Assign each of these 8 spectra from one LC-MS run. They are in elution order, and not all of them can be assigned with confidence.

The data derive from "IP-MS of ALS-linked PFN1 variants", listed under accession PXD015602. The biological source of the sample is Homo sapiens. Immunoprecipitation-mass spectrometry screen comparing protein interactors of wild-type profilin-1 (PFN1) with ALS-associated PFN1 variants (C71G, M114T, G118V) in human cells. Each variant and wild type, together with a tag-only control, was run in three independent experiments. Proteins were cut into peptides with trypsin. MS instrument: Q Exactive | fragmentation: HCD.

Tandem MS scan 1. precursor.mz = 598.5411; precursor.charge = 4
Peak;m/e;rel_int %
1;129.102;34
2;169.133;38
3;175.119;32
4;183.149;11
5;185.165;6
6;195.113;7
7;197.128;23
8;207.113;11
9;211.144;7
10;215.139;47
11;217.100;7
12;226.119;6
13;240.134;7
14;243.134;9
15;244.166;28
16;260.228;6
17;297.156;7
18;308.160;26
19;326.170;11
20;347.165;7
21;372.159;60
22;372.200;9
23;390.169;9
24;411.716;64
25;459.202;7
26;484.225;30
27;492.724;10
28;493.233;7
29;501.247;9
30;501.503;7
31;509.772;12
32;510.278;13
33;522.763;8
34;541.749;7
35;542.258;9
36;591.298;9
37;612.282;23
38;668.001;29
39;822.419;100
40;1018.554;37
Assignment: ELM[+15.9949]PPQAGM[+15.9949]EKEPVPLQHGDR
Chance of being right: 90%
Other contenders: n/a
Elemental formula: C101H163N29O34S2
Bond coverage: 8 of 20
Labelled peaks: y1 = 175.119, y3 = 347.165, y4 = 484.225, y5 = 612.282, y7 = 822.419, y7^2+ = 411.716, y9 = 1018.554, y9^2+ = 509.772, y18^3+ = 668.001, y18^4+ = 501.247, b2 = 243.134, b3 = 390.169, b3-CH4SO = 326.170, b3-H2O = 372.159, a2 = 215.139, int. PV-CO = 169.133, int. PL-CO = 183.149, int. PP = 195.113, int. PV = 197.128, int. PL = 211.144, int. PQ = 226.119, int. PQA = 297.156, y9^2+ isotope = 510.278

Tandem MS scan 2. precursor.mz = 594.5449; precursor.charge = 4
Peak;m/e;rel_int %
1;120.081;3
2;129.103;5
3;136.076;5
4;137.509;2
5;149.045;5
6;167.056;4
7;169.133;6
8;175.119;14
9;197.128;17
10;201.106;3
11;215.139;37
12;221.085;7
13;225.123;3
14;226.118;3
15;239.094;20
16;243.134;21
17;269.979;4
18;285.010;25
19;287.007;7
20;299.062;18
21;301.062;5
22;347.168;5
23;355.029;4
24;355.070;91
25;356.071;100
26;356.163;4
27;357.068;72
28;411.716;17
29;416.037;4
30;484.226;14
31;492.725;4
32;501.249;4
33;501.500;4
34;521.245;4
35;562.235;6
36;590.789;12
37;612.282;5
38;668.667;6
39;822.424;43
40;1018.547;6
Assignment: ELMPPQAGM[+15.9949]EKEPVPLQHGDR
Chance of being right: 85%
Other contenders: something else (prob. 15%)
Elemental formula: C101H163N29O33S2
Bond coverage: 8 of 20
Labelled peaks: y1 = 175.119, y3 = 347.168, y4 = 484.226, y5 = 612.282, y7 = 822.424, y7^2+ = 411.716, y9 = 1018.547, y18^4+ = 501.249, b2 = 243.134, b2-H2O = 225.123, b3-H2O = 356.163, a2 = 215.139, y18^4+ isotope = 501.500

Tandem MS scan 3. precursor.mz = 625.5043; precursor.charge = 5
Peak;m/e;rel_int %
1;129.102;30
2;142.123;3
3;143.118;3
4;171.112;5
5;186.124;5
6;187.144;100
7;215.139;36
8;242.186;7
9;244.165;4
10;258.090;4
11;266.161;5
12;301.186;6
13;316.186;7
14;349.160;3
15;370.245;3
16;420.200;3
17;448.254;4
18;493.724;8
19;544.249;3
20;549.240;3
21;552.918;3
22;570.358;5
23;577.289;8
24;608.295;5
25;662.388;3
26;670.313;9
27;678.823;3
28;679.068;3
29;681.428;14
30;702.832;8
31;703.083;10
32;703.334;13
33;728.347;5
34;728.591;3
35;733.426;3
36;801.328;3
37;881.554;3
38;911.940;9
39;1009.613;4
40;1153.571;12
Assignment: TLTPGGHAEHDGKPFC[+57.0215]HKPC[+57.0215]YATLFGPK
Chance of being right: 90%
Other contenders: n/a
Elemental formula: C140H207N39O39S2
Bond coverage: 9 of 27
Labelled peaks: y2 = 244.165, y3 = 301.186, y4 = 448.254, y6 = 662.388, y7 = 733.426, y10 = 1153.571, y10^2+ = 577.289, y15^2+ = 911.940, y15^3+ = 608.295, b2 = 215.139, b3 = 316.186, y1-H2O = 129.102, a2 = 187.144, int. GK = 186.124, int. PC[+57.0215] = 258.090, int. HK = 266.161, int. PGGH = 349.160, int. PGGHA = 420.200, int. PGGHAE = 549.240, int. PFC[+57.0215]HK = 670.313

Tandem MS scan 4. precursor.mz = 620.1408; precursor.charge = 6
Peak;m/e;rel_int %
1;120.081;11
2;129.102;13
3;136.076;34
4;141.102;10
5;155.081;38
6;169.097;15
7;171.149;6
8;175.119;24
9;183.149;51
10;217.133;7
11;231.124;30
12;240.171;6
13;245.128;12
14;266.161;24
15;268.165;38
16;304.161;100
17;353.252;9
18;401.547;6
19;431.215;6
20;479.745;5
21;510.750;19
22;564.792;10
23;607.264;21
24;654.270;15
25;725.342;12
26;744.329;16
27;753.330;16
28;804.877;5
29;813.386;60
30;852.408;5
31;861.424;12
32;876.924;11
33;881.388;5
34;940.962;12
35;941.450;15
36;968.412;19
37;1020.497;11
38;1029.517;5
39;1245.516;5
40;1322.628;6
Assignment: KHPFYTSPAVVMAHGEQPIPGLINYSHHSTDER
Chance of being right: 90%
Other contenders: n/a
Elemental formula: C166H247N47O49S
Bond coverage: 15 of 32
Labelled peaks: y1 = 175.119, y2 = 304.161, y5 = 607.264, y6 = 744.329, y7 = 881.388, y8 = 968.412, y10 = 1245.516, y14^2+ = 813.386, b2 = 266.161, b7 = 861.424, b7^2+ = 431.215, b8^2+ = 479.745, b9 = 1029.517, b10^2+ = 564.792, b16^2+ = 876.924, b17^2+ = 940.962, y14-NH3^2+ = 804.877, b8-NH3 = 941.450, int. PA-CO = 141.102, int. PG = 155.081, int. PA = 169.097, int. PF-CO = 217.133, int. PF = 245.128, int. PAV = 268.165, Imm-F = 120.081, Imm-Y = 136.076

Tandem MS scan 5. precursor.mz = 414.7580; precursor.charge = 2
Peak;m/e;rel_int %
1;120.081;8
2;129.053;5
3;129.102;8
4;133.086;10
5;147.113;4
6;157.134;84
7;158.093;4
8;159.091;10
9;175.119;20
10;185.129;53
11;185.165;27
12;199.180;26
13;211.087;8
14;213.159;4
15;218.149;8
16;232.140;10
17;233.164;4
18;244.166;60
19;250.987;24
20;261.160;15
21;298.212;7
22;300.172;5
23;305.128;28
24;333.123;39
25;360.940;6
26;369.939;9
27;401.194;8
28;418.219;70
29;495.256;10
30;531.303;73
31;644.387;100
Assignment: ALLLWGR
Chance of being right: 99%
Other contenders: n/a
Elemental formula: C40H65N11O8
Bond coverage: 5 of 6
Labelled peaks: y1 = 175.119, y2 = 232.140, y3 = 418.219, y4 = 531.303, y5 = 644.387, b2 = 185.129, b3 = 298.212, y1-NH3 = 158.093, y3-NH3 = 401.194, a2 = 157.134, int. LW = 300.172, Imm-W = 159.091

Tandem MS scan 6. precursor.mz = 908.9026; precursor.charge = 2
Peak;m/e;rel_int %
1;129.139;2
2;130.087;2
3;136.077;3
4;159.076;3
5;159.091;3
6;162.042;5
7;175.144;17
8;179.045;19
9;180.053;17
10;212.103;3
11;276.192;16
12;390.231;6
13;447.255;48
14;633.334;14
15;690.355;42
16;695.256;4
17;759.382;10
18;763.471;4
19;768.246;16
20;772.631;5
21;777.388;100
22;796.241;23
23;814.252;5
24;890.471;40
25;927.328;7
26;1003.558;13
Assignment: DEDMLC[+57.0215]YLM[+15.9949]NLEVR
Chance of being right: 55%
Other contenders: something else (prob. 45%)
Labelled peaks: y6 = 777.388, y7 = 890.471, b7 = 927.328, y6-H2O = 759.382, Imm-Y = 136.077

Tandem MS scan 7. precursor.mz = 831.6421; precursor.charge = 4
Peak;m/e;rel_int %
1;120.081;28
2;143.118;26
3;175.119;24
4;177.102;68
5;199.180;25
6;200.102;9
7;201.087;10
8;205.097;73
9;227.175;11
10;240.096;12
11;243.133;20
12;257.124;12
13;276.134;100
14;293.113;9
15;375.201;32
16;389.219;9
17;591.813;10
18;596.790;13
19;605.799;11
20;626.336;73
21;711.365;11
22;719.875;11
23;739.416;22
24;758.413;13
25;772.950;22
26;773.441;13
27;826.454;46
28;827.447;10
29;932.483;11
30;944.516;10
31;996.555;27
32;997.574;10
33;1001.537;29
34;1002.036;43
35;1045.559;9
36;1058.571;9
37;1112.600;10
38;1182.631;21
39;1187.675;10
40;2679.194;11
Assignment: GFAVLEYETAEM[+15.9949]AEEAQQQADGLSLGGSHLR
Chance of being right: 90%
Other contenders: n/a
Elemental formula: C141H219N39O52S
Bond coverage: 10 of 30
Labelled peaks: y1 = 175.119, y6 = 626.336, y7 = 739.416, y8 = 826.454, y10 = 996.555, y12 = 1182.631, y12^2+ = 591.813, y14^2+ = 719.875, b2 = 205.097, b3 = 276.134, b4 = 375.201, y14-NH3^2+ = 711.365, a2 = 177.102, int. AQ = 200.102, int. AE = 201.087, int. LE = 243.133, int. QQ = 257.124, int. EY = 293.113, Imm-F = 120.081

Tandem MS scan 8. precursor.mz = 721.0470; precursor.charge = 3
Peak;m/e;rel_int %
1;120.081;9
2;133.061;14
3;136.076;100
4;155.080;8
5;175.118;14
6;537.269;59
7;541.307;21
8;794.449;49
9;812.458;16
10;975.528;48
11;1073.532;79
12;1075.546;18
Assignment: RVGDLLASYIPEDEALMLR
Chance of being right: 90%
Other contenders: n/a
Elemental formula: C95H157N25O30S
Bond coverage: 5 of 18
Labelled peaks: y1 = 175.118, y9 = 1073.532, y9^2+ = 537.269, b5 = 541.307, b8 = 812.458, b9 = 975.528, b2-NH3^2+ = 120.081, b8-H2O = 794.449, Imm-Y = 136.076